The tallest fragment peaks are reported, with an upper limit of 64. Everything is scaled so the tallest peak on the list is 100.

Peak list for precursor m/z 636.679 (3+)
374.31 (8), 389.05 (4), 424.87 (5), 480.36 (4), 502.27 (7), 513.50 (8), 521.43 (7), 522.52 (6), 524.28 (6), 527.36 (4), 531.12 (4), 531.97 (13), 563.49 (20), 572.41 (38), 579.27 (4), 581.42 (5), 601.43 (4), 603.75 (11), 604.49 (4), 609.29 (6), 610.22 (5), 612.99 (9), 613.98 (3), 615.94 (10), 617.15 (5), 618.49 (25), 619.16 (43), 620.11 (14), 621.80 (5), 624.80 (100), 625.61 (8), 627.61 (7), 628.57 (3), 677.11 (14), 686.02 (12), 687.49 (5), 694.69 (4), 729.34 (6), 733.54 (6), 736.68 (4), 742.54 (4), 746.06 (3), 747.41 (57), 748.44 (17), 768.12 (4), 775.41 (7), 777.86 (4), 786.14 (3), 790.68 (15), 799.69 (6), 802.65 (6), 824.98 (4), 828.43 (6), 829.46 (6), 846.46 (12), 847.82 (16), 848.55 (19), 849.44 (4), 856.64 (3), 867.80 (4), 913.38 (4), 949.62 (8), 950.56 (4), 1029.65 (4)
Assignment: EYNLNLVLTTPNVVYR
How sure: 90%
Modifications: none
Theoretical neutral mass: 1907.0153 Da
Share of listed intensity explained: 28%
Order taken from the database: E1-V7, T10-R16
Peak annotations: y6 or b6 747.41 | b10-18^2+ or y10-18^2+ 572.41 | y7 848.55 | y9^2+ 531.97 | y12-18^2+ 686.02 | b7 846.46 | y6^2+ or b6^2+ 374.31 | y8 949.62 | b4-18 502.27 | b7-18 828.43 | y7 isotope 849.44 | y8 isotope 950.56

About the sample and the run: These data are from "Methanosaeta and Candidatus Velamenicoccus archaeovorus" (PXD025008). The sample: run type: fraction series; organism: Methanosaeta and Candidatus Velamenicoccus archaeovorus (enrichment culture); material: cells; medium: methanogenic medium with limonene as carbon source; extract: 10 000 S pellet (10kS cells); fraction: gel slice 02. For digestion, trypsin was used. Spectra from LTQ Orbitrap Velos, fragmentation method CID. Expect fragment mass errors of up to 0.5 m/z.